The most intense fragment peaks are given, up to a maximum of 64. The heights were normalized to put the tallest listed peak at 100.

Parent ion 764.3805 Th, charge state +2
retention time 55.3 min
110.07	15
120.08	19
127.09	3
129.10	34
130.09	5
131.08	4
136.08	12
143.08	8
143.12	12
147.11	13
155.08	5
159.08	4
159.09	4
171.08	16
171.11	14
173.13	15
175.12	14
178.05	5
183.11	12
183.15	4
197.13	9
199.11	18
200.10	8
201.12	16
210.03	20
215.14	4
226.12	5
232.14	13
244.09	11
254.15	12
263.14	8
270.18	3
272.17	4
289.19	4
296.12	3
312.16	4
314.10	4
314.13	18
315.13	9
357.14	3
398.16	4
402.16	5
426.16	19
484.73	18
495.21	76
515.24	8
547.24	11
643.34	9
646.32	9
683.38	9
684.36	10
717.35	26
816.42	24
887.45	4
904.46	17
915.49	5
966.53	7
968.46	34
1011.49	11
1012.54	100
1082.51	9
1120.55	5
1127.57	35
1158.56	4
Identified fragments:
173.13,a2
175.12,y1
183.11,b2-H2O
201.12,b2
232.14,y2
254.15,b3-H2O
270.18,internal VVA
312.16,internal DPV
315.13,internal AQD
402.16,internal SAQD
515.24,b5
547.24,y5
646.32,y6
717.35,y7
816.42,y8
915.49,y9
1012.54,y10
1127.57,y11
Ranking:
* LSAQDPVVAVAEDGR at M+1 (0.70)
* LSAQ[+0.9840]DPVVAVAEDGR (0.20)
The 1 Da shift has two readings: isotope or deamidation.
Source protein: Solute carrier family 38 member 10 (SLC38A10, Q9HBR0)
Residues: 428-442
Taxon: Homo sapiens
Neutral mass: 1526.746 Da (M+1 peak)

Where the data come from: Source organism: Homo sapiens. Sample conditions: material: lung tissue; clinical group: adjacent non-malignant lung tissue; method: nanoLC-MS/MS, Q Exactive Plus, data-dependent, label-free. The proteins were cleaved with trypsin. MS/MS fragmentation: HCD.